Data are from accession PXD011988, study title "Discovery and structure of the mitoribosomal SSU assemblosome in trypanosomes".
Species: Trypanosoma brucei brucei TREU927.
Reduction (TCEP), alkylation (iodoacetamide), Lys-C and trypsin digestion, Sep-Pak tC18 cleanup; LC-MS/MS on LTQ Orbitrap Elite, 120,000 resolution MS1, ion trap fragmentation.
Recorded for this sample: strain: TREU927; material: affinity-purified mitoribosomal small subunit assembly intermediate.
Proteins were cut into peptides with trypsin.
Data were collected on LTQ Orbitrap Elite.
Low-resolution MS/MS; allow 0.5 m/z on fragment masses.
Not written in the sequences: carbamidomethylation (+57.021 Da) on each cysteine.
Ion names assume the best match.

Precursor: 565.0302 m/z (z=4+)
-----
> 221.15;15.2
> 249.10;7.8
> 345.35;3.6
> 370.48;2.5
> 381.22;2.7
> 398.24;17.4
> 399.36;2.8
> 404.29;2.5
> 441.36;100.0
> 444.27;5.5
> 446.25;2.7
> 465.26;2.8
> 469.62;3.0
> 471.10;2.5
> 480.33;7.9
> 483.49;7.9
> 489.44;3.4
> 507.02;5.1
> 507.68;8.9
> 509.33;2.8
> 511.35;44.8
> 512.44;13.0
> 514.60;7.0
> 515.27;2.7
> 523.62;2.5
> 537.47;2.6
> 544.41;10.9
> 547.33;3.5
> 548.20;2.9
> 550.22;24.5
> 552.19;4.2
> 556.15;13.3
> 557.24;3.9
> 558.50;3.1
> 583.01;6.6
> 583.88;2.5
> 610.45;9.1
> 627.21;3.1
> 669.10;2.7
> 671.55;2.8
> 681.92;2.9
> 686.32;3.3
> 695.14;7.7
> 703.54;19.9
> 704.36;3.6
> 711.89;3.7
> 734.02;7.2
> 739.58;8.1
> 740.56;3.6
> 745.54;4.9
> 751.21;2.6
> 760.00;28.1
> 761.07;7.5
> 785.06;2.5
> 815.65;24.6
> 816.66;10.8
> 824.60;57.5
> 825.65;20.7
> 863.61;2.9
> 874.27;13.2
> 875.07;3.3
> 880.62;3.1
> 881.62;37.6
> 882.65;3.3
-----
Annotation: 441.36 [y3 +VE[+37.9469]R], 221.15 [y3++], 507.68 [y8++], 703.54 [y11++ +YNN], 760.00 [y12++ +L], 824.60 [y13++ +E], 874.27 [y14++ +V], 398.24 [b3 +RLQ], 511.35 [b4 +L], 610.45 [b5 +V], 739.58 [b6 +E], 815.65 [y13-H2O++], 399.36 [b3 iso1], 512.44 [b4 iso1], 740.56 [b6 iso1]
Suggested sequence: RLQLVELYNNLAMEEVER with a calcium ion in place of two protons (+37.947 Da); the site is not settled
Confidence: outside chance, 35%
Next best: something else, favoured, 65%